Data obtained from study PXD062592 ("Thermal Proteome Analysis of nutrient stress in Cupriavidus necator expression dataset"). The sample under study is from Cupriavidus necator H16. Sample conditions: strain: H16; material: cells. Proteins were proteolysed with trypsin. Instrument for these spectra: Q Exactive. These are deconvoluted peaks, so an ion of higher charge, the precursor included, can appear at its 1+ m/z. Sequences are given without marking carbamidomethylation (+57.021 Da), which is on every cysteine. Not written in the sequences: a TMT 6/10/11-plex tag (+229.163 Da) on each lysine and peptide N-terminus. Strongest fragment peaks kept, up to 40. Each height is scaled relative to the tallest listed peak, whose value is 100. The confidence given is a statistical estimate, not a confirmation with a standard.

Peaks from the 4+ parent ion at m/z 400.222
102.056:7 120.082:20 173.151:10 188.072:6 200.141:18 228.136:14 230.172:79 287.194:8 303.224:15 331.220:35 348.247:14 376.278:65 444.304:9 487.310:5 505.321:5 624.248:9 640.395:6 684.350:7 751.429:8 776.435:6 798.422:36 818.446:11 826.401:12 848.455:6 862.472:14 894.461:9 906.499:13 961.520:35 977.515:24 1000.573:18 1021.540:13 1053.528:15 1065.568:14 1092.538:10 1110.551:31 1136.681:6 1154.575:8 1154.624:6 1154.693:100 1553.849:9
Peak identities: 230.172 whole tag; 303.224 a1; 331.220 b1; 376.278 y1; 444.304 b2; 826.401 y4; 1053.528 y6; 1154.575 y7
Top hit: TITVQPWEK plus a calcium ion in place of two protons (+37.947 Da), site not determined [good, 90%]
From protein: Ribosome-recycling factor (frr, Q0KA19)
Position in protein: 65-73
Organism: Cupriavidus necator
Observed mass: 1596.859 Da